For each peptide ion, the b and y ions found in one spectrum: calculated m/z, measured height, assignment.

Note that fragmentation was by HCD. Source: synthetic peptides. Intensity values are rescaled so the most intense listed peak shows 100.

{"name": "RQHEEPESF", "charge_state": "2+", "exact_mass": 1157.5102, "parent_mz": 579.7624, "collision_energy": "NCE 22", "peaks": [[680.311, 100, "b5"], [497.223, 71, "b8++"], [453.707, 66, "b7++"], [479.214, 59, "y4"], [906.406, 31, "b7"], [253.118, 25, "y2"], [551.268, 14, "b4"], [166.086, 12, "y1"], [422.226, 11, "b3"], [389.186, 10, "b6++"], [608.256, 8, "y5"], [874.358, 7, "y7"], [993.438, 7, "b8"], [340.659, 5, "b5++"], [285.167, 4, "b2"]]}

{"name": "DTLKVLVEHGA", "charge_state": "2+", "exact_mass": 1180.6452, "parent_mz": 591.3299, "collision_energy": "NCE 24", "peaks": [[518.295, 100, "b9++"], [546.806, 45, "b10++"], [724.399, 44, "y7"], [625.330, 37, "y6"], [533.816, 32, "y10++"], [284.135, 31, "y3"], [898.524, 26, "b8"], [557.329, 24, "b5"], [483.293, 23, "y9++"], [512.246, 23, "y5"], [413.178, 22, "y4"], [852.494, 21, "y8"], [426.751, 19, "y8++"], [670.413, 15, "b6"], [769.482, 14, "b7"], [217.082, 10, "b2"], [458.261, 9, "b4"], [330.166, 5, "b3"], [965.578, 4, "y9"], [147.076, 2, "y2"]]}

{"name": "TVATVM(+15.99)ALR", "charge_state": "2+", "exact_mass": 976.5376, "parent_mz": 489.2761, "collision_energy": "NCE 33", "peaks": [[777.429, 100, "y7"], [201.123, 59, "b2"], [706.392, 30, "y6"], [175.119, 23, "y1"], [506.276, 23, "y4"], [605.344, 21, "y5"], [272.160, 10, "b3"], [359.240, 10, "y3"], [303.176, 5, "y5++"], [288.203, 2, "y2"], [353.699, 2, "y6++"], [373.208, 1, "b4"]]}

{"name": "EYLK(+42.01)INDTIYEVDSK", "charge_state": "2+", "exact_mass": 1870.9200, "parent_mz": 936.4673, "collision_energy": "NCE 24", "peaks": [[1183.548, 100, "y10"], [1296.632, 91, "y11"], [576.303, 36, "b4"], [790.414, 30, "y13++"], [740.346, 29, "y6"], [349.172, 26, "y3"], [1466.737, 26, "y12"], [293.113, 25, "b2"], [733.872, 23, "y12++"], [577.283, 18, "y5"], [448.240, 17, "y4"], [689.387, 16, "b5"], [1069.505, 16, "y9"], [954.478, 13, "y8"], [234.145, 10, "y2"], [406.197, 10, "b3"], [853.430, 8, "y7"], [1579.821, 6, "y13"], [918.457, 4, "b7"], [1132.589, 4, "b9"], [1019.504, 3, "b8"], [147.113, 2, "y1"], [803.430, 2, "b6"], [1295.652, 2, "b10"], [1424.694, 2, "b11"], [1523.763, 2, "b12"], [871.946, 1, "y14++"]]}

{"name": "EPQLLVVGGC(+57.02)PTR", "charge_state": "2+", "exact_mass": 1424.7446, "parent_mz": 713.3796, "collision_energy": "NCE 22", "peaks": [[647.293, 100, "y6"], [746.361, 97, "y7"], [845.430, 92, "y8"], [958.514, 36, "y9"], [590.271, 21, "y5"], [680.398, 17, "b6"], [373.219, 14, "y3"], [581.329, 14, "b5"], [779.466, 11, "b7"], [1071.598, 10, "y10"], [468.245, 8, "b4"], [533.250, 7, "y4"], [648.858, 7, "y12++"], [836.488, 5, "b8"], [175.119, 4, "y1"], [600.332, 4, "y11++"], [355.161, 3, "b3"], [893.509, 1, "b9"]]}

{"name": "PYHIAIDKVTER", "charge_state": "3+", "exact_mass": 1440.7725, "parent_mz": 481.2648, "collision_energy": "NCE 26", "peaks": [[591.336, 100, "y10++"], [672.867, 42, "y11++"], [405.209, 35, "y3"], [504.278, 34, "y4"], [522.806, 27, "y9++"], [316.690, 16, "y5++"], [398.182, 16, "b3"], [466.264, 16, "y8++"], [582.303, 16, "b5"], [261.123, 15, "b2"], [931.521, 13, "y8"], [747.400, 11, "y6"], [469.758, 9, "b8++"], [511.266, 9, "b4"], [632.373, 9, "y5"], [810.414, 9, "b7"], [175.119, 7, "y1"], [374.203, 7, "y6++"], [430.745, 7, "y7++"], [695.388, 7, "b6"], [405.711, 6, "b7++"], [519.293, 6, "b9++"], [291.655, 5, "b5++"], [1044.605, 5, "y9"], [860.484, 4, "y7"], [252.642, 3, "y4++"], [304.162, 3, "y2"], [348.197, 2, "b6++"], [634.338, 2, "b11++"], [938.509, 2, "b8"]]}

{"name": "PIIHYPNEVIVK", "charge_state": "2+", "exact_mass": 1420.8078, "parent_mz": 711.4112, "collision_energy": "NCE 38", "peaks": [[211.144, 100, "b2"], [147.113, 74, "y1"], [624.350, 58, "b5"], [798.472, 55, "y7"], [246.181, 51, "y2"], [461.287, 45, "b4"], [482.748, 41, "b8++"], [964.489, 40, "b8"], [1063.557, 26, "b9"], [961.535, 21, "y8"], [359.265, 16, "y3"], [324.228, 14, "b3"], [458.334, 11, "y4"], [1098.594, 11, "y9"], [418.227, 9, "b7++"], [835.446, 8, "b7"], [549.801, 6, "y9++"], [1176.641, 6, "b10"], [532.282, 3, "b9++"], [606.343, 3, "y10++"]]}

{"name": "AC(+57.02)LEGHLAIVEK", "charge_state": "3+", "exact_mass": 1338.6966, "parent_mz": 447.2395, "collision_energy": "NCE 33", "peaks": [[147.113, 100, "y1"], [232.075, 94, "b2"], [559.345, 94, "y5"], [672.429, 83, "y6"], [276.155, 77, "y2"], [433.758, 74, "y8++"], [554.822, 73, "y10++"], [375.224, 62, "y3"], [498.280, 58, "y9++"], [866.509, 53, "y8"], [405.248, 52, "y7++"], [488.308, 38, "y4"], [995.552, 28, "y9"], [781.366, 27, "b7"], [634.837, 25, "y11++"], [809.488, 17, "y7"], [391.187, 15, "b7++"], [852.403, 9, "b8"], [668.282, 8, "b6"], [965.487, 6, "b9"], [334.645, 4, "b6++"], [345.159, 4, "b3"], [280.176, 1, "y5++"], [1064.556, 1, "b10"]]}

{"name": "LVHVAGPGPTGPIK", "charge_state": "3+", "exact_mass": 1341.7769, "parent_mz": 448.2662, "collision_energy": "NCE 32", "peaks": [[577.346, 100, "b6"], [612.372, 69, "y6"], [669.393, 69, "y7"], [350.219, 58, "b3"], [306.689, 48, "y6++"], [515.319, 48, "y5"], [414.271, 45, "y4"], [147.113, 26, "y1"], [449.287, 25, "b4"], [731.420, 22, "b8"], [357.250, 18, "y3"], [383.727, 18, "y8++"], [520.324, 17, "b5"], [894.504, 5, "y10"], [337.703, 4, "b7++"], [366.214, 4, "b8++"], [766.446, 4, "y8"], [823.467, 4, "y9"], [260.197, 3, "y2"], [412.237, 3, "y9++"], [986.542, 3, "b11"], [213.160, 2, "b2"], [465.264, 2, "b10++"], [565.819, 2, "y12++"], [993.573, 2, "y11"], [289.176, 1, "b6++"], [542.301, 1, "b12++"]]}

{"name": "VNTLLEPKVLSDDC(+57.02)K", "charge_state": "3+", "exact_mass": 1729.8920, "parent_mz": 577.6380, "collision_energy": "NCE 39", "peaks": [[307.143, 100, "y2"], [737.313, 57, "y6"], [624.229, 55, "y5"], [1061.530, 51, "y9"], [836.382, 45, "y7"], [214.119, 44, "b2"], [422.170, 27, "y3"], [531.268, 25, "y9++"], [147.113, 21, "y1"], [315.166, 15, "b3"], [537.197, 14, "y4"], [964.477, 11, "y8"], [482.742, 6, "y8++"], [1190.572, 6, "y10"], [1303.656, 6, "y11"], [652.332, 4, "y11++"], [708.874, 2, "y12++"], [759.398, 2, "y13++"], [816.419, 2, "y14++"]]}

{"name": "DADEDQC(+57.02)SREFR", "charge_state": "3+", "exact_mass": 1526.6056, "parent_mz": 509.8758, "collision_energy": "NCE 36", "peaks": [[671.278, 100, "y10++"], [491.730, 82, "y7++"], [613.765, 65, "y9++"], [322.187, 55, "y2"], [549.243, 50, "y8++"], [187.071, 38, "b2"], [175.119, 23, "y1"], [427.701, 13, "y6++"], [451.230, 10, "y3"], [302.098, 9, "b3"], [347.685, 8, "y5++"], [706.797, 4, "y11++"], [304.169, 3, "y4++"]]}

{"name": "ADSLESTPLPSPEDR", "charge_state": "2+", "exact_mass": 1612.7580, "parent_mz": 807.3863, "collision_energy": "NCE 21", "peaks": [[910.463, 100, "y8"], [700.326, 52, "y6"], [516.230, 25, "b5"], [704.310, 24, "b7"], [1098.531, 21, "b11"], [914.447, 14, "b9"], [1011.499, 13, "b10"], [603.262, 8, "b6"], [1227.585, 8, "y11"], [387.187, 4, "b4"], [274.103, 3, "b3"], [714.354, 3, "y13++"], [813.410, 3, "y7"], [290.146, 2, "y2"], [670.838, 2, "y12++"], [614.296, 1, "y11++"], [801.362, 1, "b8"]]}

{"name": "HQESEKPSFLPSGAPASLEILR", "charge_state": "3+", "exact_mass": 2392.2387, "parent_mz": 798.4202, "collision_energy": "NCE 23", "peaks": [[592.291, 100, "b10++"], [605.843, 83, "y12++"], [1210.679, 83, "y12"], [748.362, 50, "b14++"], [898.536, 50, "y8"], [1183.574, 33, "b10"], [1064.568, 17, "y20++"], [1128.597, 17, "y21++"]]}